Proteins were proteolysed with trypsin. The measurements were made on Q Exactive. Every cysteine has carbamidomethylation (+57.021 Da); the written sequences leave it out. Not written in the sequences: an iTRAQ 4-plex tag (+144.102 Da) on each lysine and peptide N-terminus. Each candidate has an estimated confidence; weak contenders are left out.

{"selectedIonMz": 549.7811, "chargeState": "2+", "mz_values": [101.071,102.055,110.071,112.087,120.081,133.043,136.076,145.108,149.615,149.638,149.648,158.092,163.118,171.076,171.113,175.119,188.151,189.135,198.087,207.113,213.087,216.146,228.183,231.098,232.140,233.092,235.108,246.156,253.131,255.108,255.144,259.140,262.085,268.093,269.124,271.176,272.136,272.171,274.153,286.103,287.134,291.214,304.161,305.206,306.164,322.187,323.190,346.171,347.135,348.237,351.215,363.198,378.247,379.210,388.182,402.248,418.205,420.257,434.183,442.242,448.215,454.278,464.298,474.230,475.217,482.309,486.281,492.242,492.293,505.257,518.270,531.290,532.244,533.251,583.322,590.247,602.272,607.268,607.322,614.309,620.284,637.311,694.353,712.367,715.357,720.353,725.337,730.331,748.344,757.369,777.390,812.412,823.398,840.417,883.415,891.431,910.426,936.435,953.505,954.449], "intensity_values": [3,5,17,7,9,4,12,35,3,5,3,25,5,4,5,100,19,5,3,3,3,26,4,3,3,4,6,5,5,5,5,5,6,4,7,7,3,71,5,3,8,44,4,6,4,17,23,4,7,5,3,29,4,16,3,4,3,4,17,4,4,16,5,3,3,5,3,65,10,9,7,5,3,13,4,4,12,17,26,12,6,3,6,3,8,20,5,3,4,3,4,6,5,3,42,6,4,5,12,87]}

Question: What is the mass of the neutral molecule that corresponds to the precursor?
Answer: 1097.548 Da; that is (m/z − 1.00728) times 2.

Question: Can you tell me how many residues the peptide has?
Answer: 8 residues.

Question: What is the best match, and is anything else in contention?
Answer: AYLDSTER (confident)

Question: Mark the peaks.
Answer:
mz,ion
175.119,y1 +R
304.161,y2 +E
492.242,y4 +ST
607.268,y5 +D
720.353,y6 +L
883.415,y7 +Y
216.146,b1 +A
379.210,b2 +Y
492.293,b3 +L
607.322,b4 +D
694.353,b5 +S
158.092,y1-NH3
287.134,y2-NH3
388.182,y3-NH3
474.230,y4-H2O
475.217,y4-NH3
590.247,y5-NH3
777.390,b6-H2O
188.151,a1
351.215,a2
464.298,a3
102.055,imm(E)
112.087,imm(R-NH3)
136.076,imm(Y)
145.108,intact tag